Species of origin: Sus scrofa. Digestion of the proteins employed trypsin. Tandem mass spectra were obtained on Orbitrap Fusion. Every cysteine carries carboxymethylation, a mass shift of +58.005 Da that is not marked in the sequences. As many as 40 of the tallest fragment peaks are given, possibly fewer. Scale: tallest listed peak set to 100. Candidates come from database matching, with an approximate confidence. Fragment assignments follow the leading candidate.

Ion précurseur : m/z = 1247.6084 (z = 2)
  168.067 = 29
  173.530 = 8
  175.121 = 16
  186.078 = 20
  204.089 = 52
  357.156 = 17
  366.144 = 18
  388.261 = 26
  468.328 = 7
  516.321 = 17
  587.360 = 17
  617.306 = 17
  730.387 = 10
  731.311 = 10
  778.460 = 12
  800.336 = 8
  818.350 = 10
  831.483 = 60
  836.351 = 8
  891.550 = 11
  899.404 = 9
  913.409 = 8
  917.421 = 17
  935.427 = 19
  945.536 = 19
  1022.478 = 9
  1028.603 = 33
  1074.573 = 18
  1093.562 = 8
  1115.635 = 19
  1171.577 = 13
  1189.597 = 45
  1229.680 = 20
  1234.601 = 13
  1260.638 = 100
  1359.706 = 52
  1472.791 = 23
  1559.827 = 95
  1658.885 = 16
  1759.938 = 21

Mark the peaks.
388.261 [y4]; 516.321 [y5]; 587.360 [y6]; 818.350 [b9-H2O]; 831.483 [y8]; 836.351 [b9]; 917.421 [b10-H2O]; 935.427 [b10]; 945.536 [y9]; 1074.573 [y10]; 1171.577 [y11-H2O]; 1189.597 [y11]; 1234.601 [b13]; 1260.638 [y12]; 1359.706 [y13]; 1472.791 [y14]; 1559.827 [y15]; 1658.885 [y16]; 1759.938 [y17]

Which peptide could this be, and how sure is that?
VSN(+0.98)GAGTM(+15.99)TVSLVADENPFAQGALK (prob. 0.90)

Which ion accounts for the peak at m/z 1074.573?
The signal at m/z 1074.573 is annotated y10: the last 10 residues (ENPFAQGALK), charge 1+.

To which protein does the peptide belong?
Gelsolin (GSN, P20305), residues 293 to 317; it is shared, with other genes numbering 32.